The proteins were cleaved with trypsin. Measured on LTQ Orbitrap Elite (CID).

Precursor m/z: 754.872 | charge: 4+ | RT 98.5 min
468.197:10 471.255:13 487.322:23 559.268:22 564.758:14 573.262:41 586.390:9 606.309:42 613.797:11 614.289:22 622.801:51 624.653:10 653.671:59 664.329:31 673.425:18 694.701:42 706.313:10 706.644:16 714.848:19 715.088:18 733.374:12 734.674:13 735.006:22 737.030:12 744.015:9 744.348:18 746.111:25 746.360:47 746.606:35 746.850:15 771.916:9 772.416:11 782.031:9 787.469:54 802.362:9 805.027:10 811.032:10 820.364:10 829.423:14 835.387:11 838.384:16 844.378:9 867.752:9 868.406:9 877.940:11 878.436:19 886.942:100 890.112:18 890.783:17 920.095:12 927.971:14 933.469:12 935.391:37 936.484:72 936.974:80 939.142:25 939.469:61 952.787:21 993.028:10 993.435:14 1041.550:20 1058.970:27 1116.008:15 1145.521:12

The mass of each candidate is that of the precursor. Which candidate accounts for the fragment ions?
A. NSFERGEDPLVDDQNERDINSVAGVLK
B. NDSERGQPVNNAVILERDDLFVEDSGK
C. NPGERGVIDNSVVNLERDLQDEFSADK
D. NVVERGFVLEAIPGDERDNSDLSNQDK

Best fit: A

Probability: 99%
Interpreted peaks: 468.197: b8²⁺ | 487.322: y5 | 564.758: b10-NH3²⁺ | 573.262: b10²⁺ | 586.390: y6 | 613.797: b11-H2O²⁺ | 614.289: b11-NH3²⁺ | 622.801: b11²⁺ | 624.653: y17³⁺ | 673.425: y7 | 694.701: y19³⁺ | 706.313: b18³⁺ | 706.644: b18³⁺ M+1 | 744.015: b19³⁺ | 744.348: b19³⁺ M+1 | 771.916: y14²⁺ | 772.416: y14²⁺ M+1 | 782.031: b20³⁺ | 787.469: y8 | 802.362: b7-H2O | 811.032: b21³⁺ | 820.364: b7 | 829.423: y15²⁺ | 877.940: y16-H2O²⁺ | 878.436: y16-NH3²⁺ | 886.942: y16²⁺ | 890.112: y24³⁺ | 927.971: y17-NH3²⁺ | 935.391: b8 | 936.484: y17²⁺ | 939.142: y25³⁺ | 939.469: y25³⁺ M+1 | 993.028: y18²⁺ | 1041.550: y19²⁺ | 1058.970: b18²⁺ | 1145.521: b10